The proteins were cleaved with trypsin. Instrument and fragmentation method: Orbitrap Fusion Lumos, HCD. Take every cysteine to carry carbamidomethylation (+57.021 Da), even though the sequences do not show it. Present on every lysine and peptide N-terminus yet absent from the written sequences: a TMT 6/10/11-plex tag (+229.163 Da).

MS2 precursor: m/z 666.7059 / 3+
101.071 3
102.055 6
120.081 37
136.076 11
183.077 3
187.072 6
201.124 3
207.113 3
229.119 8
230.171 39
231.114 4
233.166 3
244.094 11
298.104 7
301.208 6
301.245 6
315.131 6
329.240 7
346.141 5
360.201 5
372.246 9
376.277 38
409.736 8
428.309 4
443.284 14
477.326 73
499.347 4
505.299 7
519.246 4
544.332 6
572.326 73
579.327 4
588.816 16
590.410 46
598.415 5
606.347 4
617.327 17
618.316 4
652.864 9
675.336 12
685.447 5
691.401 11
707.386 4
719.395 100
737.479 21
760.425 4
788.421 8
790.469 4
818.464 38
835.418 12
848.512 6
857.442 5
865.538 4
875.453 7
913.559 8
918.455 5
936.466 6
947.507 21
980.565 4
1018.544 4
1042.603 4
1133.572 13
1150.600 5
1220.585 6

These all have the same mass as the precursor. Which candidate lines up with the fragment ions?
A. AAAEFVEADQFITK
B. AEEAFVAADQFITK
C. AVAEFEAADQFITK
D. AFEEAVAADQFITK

A fits best.

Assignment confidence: 0.99
What each peak is: {"376.277": "y1", "477.326": "y2", "590.410": "y3", "737.479": "y4", "865.538": "y5", "980.565": "y6", "301.208": "b1", "372.246": "b2", "443.284": "b3", "572.326": "b4", "719.395": "b5", "818.464": "b6", "947.507": "b7", "1018.544": "b8", "1133.572": "b9", "848.512": "y5-NH3", "544.332": "a4", "691.401": "a5", "790.469": "a6", "187.072": "AD internal", "201.124": "VE-CO internal", "229.119": "VE internal", "244.094": "DQ internal", "315.131": "ADQ internal", "101.071": "Imm-Q", "102.055": "Imm-E", "120.081": "Imm-F", "230.171": "cleaved tag"}